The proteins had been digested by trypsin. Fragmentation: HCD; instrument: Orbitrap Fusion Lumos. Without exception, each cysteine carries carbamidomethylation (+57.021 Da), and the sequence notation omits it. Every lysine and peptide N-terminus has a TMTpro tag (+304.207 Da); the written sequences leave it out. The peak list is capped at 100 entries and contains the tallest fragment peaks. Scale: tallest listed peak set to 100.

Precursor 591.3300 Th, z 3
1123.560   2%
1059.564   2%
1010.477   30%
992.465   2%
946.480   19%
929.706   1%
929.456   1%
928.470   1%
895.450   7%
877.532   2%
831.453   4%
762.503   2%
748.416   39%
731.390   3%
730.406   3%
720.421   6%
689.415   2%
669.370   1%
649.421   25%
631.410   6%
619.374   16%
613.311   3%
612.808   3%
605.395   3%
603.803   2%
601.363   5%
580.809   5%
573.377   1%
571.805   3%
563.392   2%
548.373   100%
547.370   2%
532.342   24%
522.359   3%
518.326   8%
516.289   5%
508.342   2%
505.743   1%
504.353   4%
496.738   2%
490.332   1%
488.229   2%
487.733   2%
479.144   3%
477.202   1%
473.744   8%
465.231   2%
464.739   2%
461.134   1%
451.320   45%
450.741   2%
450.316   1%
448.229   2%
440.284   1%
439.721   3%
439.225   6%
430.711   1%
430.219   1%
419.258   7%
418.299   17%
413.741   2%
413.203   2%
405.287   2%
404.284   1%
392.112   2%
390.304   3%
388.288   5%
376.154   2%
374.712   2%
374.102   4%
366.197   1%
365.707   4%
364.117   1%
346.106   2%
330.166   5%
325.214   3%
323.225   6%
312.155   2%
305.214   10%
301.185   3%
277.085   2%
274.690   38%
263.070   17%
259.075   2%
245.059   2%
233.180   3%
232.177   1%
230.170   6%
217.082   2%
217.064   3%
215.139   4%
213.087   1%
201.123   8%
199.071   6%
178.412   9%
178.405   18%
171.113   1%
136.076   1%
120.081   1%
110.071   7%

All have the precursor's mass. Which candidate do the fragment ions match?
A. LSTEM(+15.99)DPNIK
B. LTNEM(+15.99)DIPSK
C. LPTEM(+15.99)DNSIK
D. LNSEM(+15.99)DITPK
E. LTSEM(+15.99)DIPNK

Answer: D

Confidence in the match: 99%
Peak labels:
- 548.373: y2
- 451.320: y1
- 748.416: b4
- 274.690: y2++
- 1010.477: b6
- 649.421: y3
- 532.342: b2
- 946.480: b6-CH4SO
- 418.299: b1
- 263.070: M(+15.99)D internal
- 619.374: b3
- 305.214: tag ion
- 895.450: b5
- 199.071: SE-H2O internal
- 631.410: y3-H2O
- 720.421: a4
- 601.363: b3-H2O
- 330.166: DIT internal
- 215.139: IT internal
- 831.453: b5-CH4SO
- 374.102: EM(+15.99)D-H2O internal
- 730.406: b4-H2O
- 731.390: b4-NH3
- 325.214: y3++
- 390.304: a1
- 479.144: SEM(+15.99)D internal
- 1123.560: b7
- 877.532: y5
- 259.075: EM(+15.99)-H2O internal
- 277.085: EM(+15.99) internal
- 992.465: b6-H2O
- 392.112: EM(+15.99)D internal
- 217.082: SE internal
- 312.155: DIT-H2O internal
- 376.154: M(+15.99)DI internal
- 1059.564: b7-CH4SO
- 346.106: SEM(+15.99)-H2O internal
- 762.503: y4
- 364.117: SEM(+15.99) internal
- 477.202: M(+15.99)DIT internal